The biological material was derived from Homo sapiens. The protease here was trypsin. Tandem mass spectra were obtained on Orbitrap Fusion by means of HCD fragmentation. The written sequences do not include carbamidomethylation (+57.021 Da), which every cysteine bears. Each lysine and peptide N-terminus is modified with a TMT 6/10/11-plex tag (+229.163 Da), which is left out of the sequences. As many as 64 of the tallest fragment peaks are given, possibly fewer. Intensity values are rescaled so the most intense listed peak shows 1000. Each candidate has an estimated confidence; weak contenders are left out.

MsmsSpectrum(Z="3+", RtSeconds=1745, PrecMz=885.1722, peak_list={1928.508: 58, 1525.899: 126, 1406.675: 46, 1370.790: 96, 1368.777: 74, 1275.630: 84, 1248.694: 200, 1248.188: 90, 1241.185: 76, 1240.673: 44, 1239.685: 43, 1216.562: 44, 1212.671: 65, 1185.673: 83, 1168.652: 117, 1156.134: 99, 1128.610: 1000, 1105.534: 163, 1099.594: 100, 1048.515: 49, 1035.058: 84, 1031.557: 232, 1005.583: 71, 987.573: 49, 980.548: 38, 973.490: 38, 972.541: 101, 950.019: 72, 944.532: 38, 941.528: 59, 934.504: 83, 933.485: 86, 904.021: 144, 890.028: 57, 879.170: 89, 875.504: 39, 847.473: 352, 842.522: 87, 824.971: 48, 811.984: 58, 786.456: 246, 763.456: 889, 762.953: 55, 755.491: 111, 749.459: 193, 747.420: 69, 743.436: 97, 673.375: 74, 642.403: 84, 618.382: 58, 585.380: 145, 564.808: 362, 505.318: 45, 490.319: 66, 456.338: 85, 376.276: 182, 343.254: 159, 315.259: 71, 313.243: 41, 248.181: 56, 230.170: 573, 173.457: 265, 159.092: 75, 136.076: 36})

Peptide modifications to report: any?
No reportable modification.

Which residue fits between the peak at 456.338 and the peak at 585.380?
Gap 129.042: glutamate (E), residue mass 129.043.

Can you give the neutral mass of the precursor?
2652.495 Da, the result of (m/z minus 1.00728) times 3.

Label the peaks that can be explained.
{"imm(Y)": 136.076, "cleaved tag": 230.170, "a1": 315.259, "b1": 343.254, "y1": 376.276, "b2": 456.338, "y2": 505.318, "y9++": 564.808, "b3": 585.380, "YKP internal": 618.382, "b4": 642.403, "y10++": 743.436, "b5": 755.491, "b9++": 763.456, "b10++": 811.984, "y11++": 824.971, "b6": 842.522, "y6": 847.473, "precursor-H2O+++": 879.170, "b12++": 904.021, "y7": 934.504, "y13++": 950.019, "b7-H2O": 987.573, "b7": 1005.583, "y8": 1031.557, "y16++": 1099.594, "y9": 1128.610, "y17++": 1156.134, "b8": 1168.652, "b9": 1525.899}

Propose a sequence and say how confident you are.
LLEGLSYYKPPSPSSAEK
Match probability: 0.99